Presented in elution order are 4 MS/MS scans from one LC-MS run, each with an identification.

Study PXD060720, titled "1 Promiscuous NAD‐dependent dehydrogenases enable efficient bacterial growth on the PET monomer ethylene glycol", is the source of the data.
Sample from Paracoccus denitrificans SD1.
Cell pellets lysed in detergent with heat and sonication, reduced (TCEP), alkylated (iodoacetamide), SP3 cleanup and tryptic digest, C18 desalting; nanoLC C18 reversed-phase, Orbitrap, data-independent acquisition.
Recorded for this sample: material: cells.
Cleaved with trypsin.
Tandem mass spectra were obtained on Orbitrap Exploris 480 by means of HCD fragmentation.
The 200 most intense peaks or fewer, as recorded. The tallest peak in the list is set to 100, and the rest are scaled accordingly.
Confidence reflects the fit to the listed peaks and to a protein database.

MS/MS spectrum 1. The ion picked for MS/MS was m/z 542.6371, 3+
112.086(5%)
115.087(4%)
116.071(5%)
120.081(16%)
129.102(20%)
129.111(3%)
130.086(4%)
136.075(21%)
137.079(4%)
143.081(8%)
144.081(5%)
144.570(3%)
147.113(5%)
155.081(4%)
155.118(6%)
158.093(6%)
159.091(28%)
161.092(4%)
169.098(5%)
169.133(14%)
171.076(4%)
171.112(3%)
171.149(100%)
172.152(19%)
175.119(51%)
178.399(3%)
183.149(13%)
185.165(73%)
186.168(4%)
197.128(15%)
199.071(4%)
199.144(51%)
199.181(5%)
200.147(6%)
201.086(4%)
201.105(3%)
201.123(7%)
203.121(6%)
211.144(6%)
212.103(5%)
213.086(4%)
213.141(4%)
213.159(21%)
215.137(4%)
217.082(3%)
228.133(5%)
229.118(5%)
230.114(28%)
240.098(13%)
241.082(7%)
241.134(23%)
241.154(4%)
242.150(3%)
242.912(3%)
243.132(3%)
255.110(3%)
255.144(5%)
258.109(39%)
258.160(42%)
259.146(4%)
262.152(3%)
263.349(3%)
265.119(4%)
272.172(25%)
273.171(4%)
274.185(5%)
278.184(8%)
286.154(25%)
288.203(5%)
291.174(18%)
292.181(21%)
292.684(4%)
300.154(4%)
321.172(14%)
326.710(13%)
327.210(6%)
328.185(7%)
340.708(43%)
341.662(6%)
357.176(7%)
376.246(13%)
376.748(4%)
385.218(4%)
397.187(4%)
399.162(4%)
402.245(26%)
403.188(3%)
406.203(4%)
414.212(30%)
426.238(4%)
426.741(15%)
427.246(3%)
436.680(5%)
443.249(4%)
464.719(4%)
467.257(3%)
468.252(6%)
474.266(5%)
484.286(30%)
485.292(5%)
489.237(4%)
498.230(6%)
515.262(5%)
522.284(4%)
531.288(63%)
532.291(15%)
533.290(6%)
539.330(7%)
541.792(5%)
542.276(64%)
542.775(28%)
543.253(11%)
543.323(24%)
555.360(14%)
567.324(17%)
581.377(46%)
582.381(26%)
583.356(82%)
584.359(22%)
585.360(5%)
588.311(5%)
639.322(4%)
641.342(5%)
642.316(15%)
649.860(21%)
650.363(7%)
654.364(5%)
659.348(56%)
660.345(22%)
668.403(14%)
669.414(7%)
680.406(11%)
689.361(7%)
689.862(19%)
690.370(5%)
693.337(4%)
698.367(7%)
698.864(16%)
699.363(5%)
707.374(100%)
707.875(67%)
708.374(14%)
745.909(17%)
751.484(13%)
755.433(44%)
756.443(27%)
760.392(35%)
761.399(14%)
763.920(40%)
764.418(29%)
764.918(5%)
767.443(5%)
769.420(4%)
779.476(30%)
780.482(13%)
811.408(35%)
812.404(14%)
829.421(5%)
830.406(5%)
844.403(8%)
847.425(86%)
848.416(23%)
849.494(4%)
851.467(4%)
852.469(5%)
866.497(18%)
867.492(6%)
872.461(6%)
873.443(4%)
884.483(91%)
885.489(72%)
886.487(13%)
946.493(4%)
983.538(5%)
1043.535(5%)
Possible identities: {"VIDRVPVSTQENLR": "99%"}
PTMs: none
Protein: Mucoidy inhibitor MuiA family protein (Pden_2776, A1B5R6)
Location: 479-492
Explained peaks: 112.09 (Imm-R-NH3), 158.09 (y(1)-NH3), 169.13 (VP-CO internal), 175.12 (y(1)), 185.17 (a(2)), 186.17 (a(2) isotope), 197.13 (VP internal), 201.12 (ID-CO internal), 212.10 (TQ-H2O internal), 213.16 (b(2)), 228.13 (NL internal), 229.12 (ID internal), 230.11 (TQ internal), 240.10 (QE-H2O internal), 258.11 (QE internal), 288.20 (y(2)), 292.18 (b(5)++), 292.68 (b(5)++ isotope), 321.17 (y(5)-H2O++), 328.19 (b(3)), 340.71 (b(6)++), 357.18 (ENL internal), 385.22 (y(3)-NH3), 402.25 (y(3)), 467.26 (b(4)-NH3), 468.25 (DRVP internal), 484.29 (b(4)), 485.29 (b(4) isotope), 531.29 (y(4)), 532.29 (y(4) isotope), 533.29 (y(4) 2nd isotope), 555.36 (a(5)), 583.36 (b(5)), 584.36 (b(5) isotope), 585.36 (b(5) 2nd isotope), 641.34 (y(5)-H2O), 642.32 (y(5)-NH3), 649.86 (y(11)++), 650.36 (y(11)++ isotope), 659.35 (y(5)), 660.35 (y(5) isotope), 680.41 (b(6)), 698.37 (y(12)-H2O++), 698.86 (y(12)-NH3++), 699.36 (y(12)-NH3++ isotope), 707.37 (y(12)++), 707.88 (y(12)++ isotope), 708.37 (y(12)++ 2nd isotope), 751.48 (a(7)), 760.39 (y(6)), 761.40 (y(6) isotope), 763.92 (y(13)++), 764.42 (y(13)++ isotope), 764.92 (y(13)++ 2nd isotope), 779.48 (b(7)), 780.48 (b(7) isotope), 829.42 (y(7)-H2O), 830.41 (y(7)-NH3), 847.43 (y(7)), 946.49 (y(8))

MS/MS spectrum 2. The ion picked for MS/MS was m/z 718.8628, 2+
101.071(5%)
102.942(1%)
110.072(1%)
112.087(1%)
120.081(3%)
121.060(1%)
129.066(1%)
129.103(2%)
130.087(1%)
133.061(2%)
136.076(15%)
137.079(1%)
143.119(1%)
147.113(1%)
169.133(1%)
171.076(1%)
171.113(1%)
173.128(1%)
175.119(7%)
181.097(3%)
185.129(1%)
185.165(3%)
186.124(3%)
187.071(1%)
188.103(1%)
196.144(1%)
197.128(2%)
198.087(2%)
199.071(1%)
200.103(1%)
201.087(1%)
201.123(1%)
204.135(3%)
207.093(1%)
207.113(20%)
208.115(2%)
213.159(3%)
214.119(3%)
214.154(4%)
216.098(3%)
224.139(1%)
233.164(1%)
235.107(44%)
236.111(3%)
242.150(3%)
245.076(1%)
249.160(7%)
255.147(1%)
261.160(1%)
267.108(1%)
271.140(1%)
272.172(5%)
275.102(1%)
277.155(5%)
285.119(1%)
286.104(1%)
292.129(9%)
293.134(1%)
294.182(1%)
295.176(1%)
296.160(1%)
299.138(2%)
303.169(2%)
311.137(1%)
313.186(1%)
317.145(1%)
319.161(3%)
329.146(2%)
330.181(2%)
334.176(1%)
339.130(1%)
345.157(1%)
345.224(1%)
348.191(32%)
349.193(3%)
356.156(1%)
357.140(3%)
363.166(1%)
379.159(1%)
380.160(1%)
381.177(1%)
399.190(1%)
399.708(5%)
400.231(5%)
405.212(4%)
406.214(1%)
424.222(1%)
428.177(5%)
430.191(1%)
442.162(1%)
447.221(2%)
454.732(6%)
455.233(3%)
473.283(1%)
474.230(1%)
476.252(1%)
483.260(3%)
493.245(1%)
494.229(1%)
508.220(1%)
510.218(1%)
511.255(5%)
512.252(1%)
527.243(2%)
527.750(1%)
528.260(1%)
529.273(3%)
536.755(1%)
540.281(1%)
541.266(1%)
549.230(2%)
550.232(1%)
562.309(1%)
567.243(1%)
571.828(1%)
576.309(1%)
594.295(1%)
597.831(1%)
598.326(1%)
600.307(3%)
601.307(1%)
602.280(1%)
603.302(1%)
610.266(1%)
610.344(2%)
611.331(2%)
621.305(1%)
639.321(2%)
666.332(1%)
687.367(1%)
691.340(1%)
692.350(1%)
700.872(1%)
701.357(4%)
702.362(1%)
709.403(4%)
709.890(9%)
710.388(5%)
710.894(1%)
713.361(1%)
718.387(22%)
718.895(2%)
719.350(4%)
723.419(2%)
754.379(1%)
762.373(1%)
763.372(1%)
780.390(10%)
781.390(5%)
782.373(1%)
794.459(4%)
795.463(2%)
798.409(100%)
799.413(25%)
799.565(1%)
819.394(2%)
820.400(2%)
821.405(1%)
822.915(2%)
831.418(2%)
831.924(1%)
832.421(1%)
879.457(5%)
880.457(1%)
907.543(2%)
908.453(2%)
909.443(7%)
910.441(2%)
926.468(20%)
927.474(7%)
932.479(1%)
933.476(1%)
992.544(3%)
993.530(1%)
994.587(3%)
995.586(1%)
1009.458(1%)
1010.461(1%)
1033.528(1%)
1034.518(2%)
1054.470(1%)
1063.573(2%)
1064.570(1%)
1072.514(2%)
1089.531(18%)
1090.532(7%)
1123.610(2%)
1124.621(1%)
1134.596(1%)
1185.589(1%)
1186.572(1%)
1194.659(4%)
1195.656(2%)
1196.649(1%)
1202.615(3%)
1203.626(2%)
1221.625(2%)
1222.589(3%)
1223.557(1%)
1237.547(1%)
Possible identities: {"SFLYQPTAEQPR": "99%"}
PTMs: none
Protein: Dual-specificity RNA pseudouridine synthase RluA (Pden_2804, A1B5U4)
Location: 2-13
Explained peaks: 101.07 (Imm-Q), 112.09 (Imm-R-NH3), 120.08 (Imm-F), 136.08 (Imm-Y), 137.08 (Imm-Y isotope), 175.12 (y(1)), 201.09 (AE internal), 207.11 (a(2)), 208.12 (a(2) isotope), 233.16 (FL-CO internal), 235.11 (b(2)), 236.11 (b(2) isotope), 249.16 (LY-CO internal), 255.15 (y(2)-NH3), 261.16 (FL internal), 272.17 (y(2)), 277.16 (LY internal), 292.13 (YQ internal), 293.13 (YQ internal isotope), 311.14 (AEQ-H2O internal), 329.15 (AEQ internal), 330.18 (b(3)-H2O), 348.19 (b(3)), 349.19 (b(3) isotope), 399.19 (PTAE internal), 399.71 (y(7)++), 400.23 (y(3)), 405.21 (LYQ internal), 406.21 (LYQ internal isotope), 424.22 (FLY internal), 430.19 (TAEQ internal), 454.73 (y(8)-H2O++), 455.23 (y(8)-H2O++ isotope), 483.26 (a(4)), 493.25 (b(4)-H2O), 511.26 (b(4)), 527.24 (PTAEQ internal), 529.27 (y(4)), 536.76 (y(9)-NH3++), 600.31 (y(5)), 601.31 (y(5) isotope), 621.31 (b(5)-H2O), 701.36 (y(6)), 702.36 (y(6) isotope), 798.41 (y(7)), 799.41 (y(7) isotope), 880.46 (a(8)), 908.45 (b(8)), 909.44 (y(8)-NH3), 910.44 (y(8)-NH3 isotope), 926.47 (y(8)), 927.47 (y(8) isotope), 1072.51 (y(9)-NH3), 1089.53 (y(9)), 1090.53 (y(9) isotope), 1185.59 (y(10)-NH3), 1202.62 (y(10)), 1203.63 (y(10) isotope)
Further peaks fit a co-eluting peptide: QSSAALVGLYQDGK/2 at m/z 718.87, with 147.11 (y(1)), 204.14 (y(2)), 216.10 (b(2)), 319.16 (y(3)), 447.22 (y(4)), 780.39 (y(7)), 879.46 (y(8)), 992.54 (y(9)), 1063.57 (y(10))

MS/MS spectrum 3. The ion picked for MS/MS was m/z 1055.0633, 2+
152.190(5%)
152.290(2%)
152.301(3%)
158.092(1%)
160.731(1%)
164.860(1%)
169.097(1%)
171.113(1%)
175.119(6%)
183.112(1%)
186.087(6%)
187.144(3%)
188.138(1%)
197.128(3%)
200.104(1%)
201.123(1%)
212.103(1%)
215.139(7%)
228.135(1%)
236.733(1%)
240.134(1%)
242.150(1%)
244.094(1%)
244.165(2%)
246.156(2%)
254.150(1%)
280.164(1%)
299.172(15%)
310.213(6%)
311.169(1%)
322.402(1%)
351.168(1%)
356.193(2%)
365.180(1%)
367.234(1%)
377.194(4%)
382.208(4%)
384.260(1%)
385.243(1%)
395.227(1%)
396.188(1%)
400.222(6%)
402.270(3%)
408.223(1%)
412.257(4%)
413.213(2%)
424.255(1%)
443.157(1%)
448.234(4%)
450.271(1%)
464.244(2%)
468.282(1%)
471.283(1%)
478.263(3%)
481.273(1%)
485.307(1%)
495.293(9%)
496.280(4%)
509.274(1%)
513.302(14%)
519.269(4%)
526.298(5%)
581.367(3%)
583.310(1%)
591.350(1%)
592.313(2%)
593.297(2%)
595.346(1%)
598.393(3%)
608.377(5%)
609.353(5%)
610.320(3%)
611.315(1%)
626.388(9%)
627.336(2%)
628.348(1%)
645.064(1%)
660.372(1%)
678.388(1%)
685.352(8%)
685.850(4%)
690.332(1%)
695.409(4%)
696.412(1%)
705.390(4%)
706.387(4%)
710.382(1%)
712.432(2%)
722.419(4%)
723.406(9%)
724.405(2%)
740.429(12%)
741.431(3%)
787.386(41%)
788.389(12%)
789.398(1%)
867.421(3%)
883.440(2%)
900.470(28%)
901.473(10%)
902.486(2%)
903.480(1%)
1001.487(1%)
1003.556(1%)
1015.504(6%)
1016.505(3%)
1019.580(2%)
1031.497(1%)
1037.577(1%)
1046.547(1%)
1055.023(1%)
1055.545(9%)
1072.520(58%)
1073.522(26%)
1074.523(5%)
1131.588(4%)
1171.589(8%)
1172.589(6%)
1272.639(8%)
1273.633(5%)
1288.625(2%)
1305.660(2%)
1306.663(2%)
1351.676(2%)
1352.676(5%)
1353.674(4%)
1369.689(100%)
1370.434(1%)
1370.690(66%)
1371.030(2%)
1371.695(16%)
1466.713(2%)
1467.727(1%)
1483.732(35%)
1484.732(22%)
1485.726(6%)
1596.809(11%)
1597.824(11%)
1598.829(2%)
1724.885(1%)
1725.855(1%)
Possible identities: {"ITLGQLNPTVGDLPGNAAMAR": "99%"}
PTMs: none
Protein: Glutamine-dependent NAD(+) synthetase (nadE, A1B0C1)
Location: 7-27
Explained peaks: 158.09 (y(1)-NH3), 171.11 (LG internal), 175.12 (y(1)), 183.11 (TV-H2O internal), 186.09 (GQ internal), 187.14 (a(2)), 197.13 (b(2)-H2O), 201.12 (TV internal), 212.10 (NP internal), 215.14 (b(2)), 228.14 (LN internal), 242.15 (QL internal), 246.16 (y(2)), 299.17 (LGQ internal), 310.21 (b(3)-H2O), 356.19 (QLN internal), 367.23 (b(4)-H2O), 377.19 (y(3)), 382.21 (LPGN internal), 385.24 (b(4)), 400.22 (TLGQ internal), 412.26 (LGQL internal), 413.21 (GQLN internal), 448.23 (y(4)), 485.31 (a(5)), 495.29 (b(5)-H2O), 496.28 (b(5)-NH3), 513.30 (b(5)), 519.27 (y(5)), 583.31 (PTVGDL internal), 598.39 (a(6)), 608.38 (b(6)-H2O), 609.35 (b(6)-NH3), 626.39 (b(6)), 685.35 (y(14)++), 685.85 (y(14)++ isotope), 690.33 (y(7)), 712.43 (a(7)), 722.42 (b(7)-H2O), 723.41 (b(7)-NH3), 724.41 (b(7)-NH3 isotope), 740.43 (b(7)), 741.43 (b(7) isotope), 787.39 (y(8)), 788.39 (y(8) isotope), 789.40 (y(8) 2nd isotope), 883.44 (y(9)-NH3), 900.47 (y(9)), 901.47 (y(9) isotope), 1015.50 (y(10)), 1016.51 (y(10) isotope), 1019.58 (b(10)-H2O), 1046.55 (precursor-NH3++), 1072.52 (y(11)), 1073.52 (y(11) isotope), 1074.52 (y(11) 2nd isotope), 1171.59 (y(12)), 1172.59 (y(12) isotope), 1272.64 (y(13)), 1273.63 (y(13) isotope), 1351.68 (y(14)-H2O), 1352.68 (y(14)-NH3), 1353.67 (y(14)-NH3 isotope), 1369.69 (y(14)), 1370.69 (y(14) isotope), 1371.70 (y(14) 2nd isotope), 1466.71 (y(15)-NH3), 1467.73 (y(15)-NH3 isotope), 1483.73 (y(15)), 1484.73 (y(15) isotope), 1485.73 (y(15) 2nd isotope), 1596.81 (y(16)), 1597.82 (y(16) isotope), 1598.83 (y(16) 2nd isotope), 1724.89 (y(17))

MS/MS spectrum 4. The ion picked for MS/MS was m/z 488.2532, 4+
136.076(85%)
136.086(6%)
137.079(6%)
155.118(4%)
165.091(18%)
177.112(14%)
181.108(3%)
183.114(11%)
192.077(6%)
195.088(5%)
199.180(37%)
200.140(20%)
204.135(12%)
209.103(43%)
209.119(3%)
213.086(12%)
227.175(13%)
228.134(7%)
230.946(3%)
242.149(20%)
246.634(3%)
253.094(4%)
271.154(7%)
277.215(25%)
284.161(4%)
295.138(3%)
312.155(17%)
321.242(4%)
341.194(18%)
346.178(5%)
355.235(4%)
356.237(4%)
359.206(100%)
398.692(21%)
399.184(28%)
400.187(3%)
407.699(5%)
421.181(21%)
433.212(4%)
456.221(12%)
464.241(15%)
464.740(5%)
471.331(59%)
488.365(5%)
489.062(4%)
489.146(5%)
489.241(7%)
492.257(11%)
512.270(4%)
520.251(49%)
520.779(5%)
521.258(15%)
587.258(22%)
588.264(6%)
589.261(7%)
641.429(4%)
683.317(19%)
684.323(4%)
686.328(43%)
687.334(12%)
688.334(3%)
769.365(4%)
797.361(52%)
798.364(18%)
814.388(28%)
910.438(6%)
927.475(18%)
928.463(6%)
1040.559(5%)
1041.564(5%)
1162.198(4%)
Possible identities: {"AHPDVYNILLQVMDHGK": "99%"}
PTMs: none
Protein: ATP-dependent Clp protease, ATP-binding subunit clpA (Pden_3812, A1B8N4)
Location: 578-594
Explained peaks: 136.08 (Imm-Y), 137.08 (Imm-Y isotope), 181.11 (a(2)), 195.09 (HG internal), 199.18 (IL-CO internal), 200.14 (NI-CO internal), 204.14 (y(2)), 209.10 (b(2)), 213.09 (PD internal), 227.18 (IL internal), 228.13 (NI internal), 242.15 (LQ internal), 253.09 (DH internal), 312.16 (PDV internal), 341.19 (y(3)), 355.24 (LLQ internal), 398.69 (y(7)-H2O++), 399.18 (b(7)++), 407.70 (y(7)++), 421.18 (b(4)), 456.22 (y(4)), 464.24 (y(8)++), 464.74 (y(8)++ isotope), 492.26 (a(5)), 512.27 (b(9)++), 520.25 (b(5)), 520.78 (y(9)++), 521.26 (b(5) isotope), 587.26 (y(5)), 588.26 (y(5) isotope), 589.26 (PDVYN internal), 683.32 (b(6)), 684.32 (b(6) isotope), 686.33 (y(6)), 687.33 (y(6) isotope), 688.33 (y(6) 2nd isotope), 769.37 (a(7)), 797.36 (b(7)), 798.36 (b(7) isotope), 814.39 (y(7)), 910.44 (b(8)), 927.48 (y(8)), 1040.56 (y(9)), 1041.56 (y(9) isotope)